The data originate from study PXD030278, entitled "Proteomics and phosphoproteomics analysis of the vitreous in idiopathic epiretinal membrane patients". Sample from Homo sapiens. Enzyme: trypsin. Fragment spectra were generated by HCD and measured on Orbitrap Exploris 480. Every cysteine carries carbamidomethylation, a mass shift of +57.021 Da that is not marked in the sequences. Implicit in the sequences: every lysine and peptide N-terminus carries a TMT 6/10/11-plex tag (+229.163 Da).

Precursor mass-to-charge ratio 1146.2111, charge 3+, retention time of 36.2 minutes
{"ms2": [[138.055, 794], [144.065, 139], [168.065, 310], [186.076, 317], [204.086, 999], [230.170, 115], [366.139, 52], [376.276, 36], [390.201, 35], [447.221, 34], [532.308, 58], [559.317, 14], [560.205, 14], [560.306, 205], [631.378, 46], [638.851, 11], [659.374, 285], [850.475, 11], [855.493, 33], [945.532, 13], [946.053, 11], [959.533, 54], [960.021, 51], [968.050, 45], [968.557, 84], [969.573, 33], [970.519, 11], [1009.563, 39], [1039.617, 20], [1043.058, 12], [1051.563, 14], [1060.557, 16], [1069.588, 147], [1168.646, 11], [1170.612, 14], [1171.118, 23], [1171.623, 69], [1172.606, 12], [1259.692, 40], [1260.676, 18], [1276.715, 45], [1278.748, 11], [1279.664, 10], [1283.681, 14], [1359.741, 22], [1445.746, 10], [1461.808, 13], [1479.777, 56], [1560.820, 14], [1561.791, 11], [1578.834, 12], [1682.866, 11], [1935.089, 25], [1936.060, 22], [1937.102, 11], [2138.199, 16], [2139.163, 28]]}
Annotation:
204.086 oxonium HexNAc
138.055 oxonium HexNAc fragment
186.076 oxonium HexNAc-H2O
168.065 oxonium HexNAc-2H2O
659.374 b4
560.306 b3
1069.588 Y1(2+)
144.065 oxonium HexNAc fragment
230.170 tag ion
968.557 Y0(2+) 13C
532.308 a3
366.139 oxonium HexHexNAc
631.378 a4
968.050 Y0(2+)
1276.715 y9
1259.692 y9-NH3
376.276 y1
390.201 b1
447.221 b2
855.493 b6
1935.089 Y0
1171.118 Y2(2+)
1039.617 b8
1168.646 b9
638.851 y9(2+)
1445.746 b11
Rank 1: CGLVPVLAENYN(+1501.56)K (highly likely, 90%)
Molecular formula: C139[13C]8H240N24[15N]2O64S
Calculated monoisotopic mass: 3435.6255 Da
Error: -4.1 ppm
Share of listed intensity explained: 86%
Bonds covered: 9 of 12
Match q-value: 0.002
Neutral mass: 3435.611 Da
Stretches of unproven order: P5-V6, L7-A8, N10-Y11